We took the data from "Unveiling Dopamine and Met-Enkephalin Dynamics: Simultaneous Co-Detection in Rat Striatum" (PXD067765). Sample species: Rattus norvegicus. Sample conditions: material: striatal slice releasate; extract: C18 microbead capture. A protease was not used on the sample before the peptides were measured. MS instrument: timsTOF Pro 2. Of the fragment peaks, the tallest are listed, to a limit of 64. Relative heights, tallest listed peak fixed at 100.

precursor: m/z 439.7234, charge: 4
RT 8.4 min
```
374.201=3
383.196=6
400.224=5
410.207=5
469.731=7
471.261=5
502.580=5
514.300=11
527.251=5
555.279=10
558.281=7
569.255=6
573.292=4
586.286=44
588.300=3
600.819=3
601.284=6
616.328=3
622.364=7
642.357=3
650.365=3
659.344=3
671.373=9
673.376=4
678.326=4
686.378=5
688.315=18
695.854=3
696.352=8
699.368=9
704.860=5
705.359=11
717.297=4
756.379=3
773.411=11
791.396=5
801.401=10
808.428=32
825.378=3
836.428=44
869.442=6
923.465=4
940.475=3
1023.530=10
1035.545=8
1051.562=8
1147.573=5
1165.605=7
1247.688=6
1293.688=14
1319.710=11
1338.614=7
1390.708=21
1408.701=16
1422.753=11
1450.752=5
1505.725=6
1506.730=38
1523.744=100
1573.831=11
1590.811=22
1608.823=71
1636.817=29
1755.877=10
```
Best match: GEKRDLHSKNKDDLT (confidence 0.99)
Modified residues: none
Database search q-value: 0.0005
Protein match: Microtubule-associated protein 2 (Map2, P15146)
Annotated peaks: 1523.74 b13; 1608.82 a14; 586.29 b5; 836.43 b7; 1506.73 b13-NH3; 808.43 a7; 1636.82 b14; 1390.71 b12-H2O; 688.32 y6-NH3; 1408.70 b12; 1293.69 b11; 1755.88 precursor; 671.37 a6; 699.37 b6; 1051.56 b9; 696.35 b12-NH3++; 1165.61 b10; 569.26 b5-NH3; 1505.73 b13-H2O; 471.26 b4; 1147.57 b10-H2O; 410.21 b7-NH3++; 704.86 b12++; 400.22 KRD internal; 573.29 y5-H2O; 923.47 b8; 695.85 b12-H2O++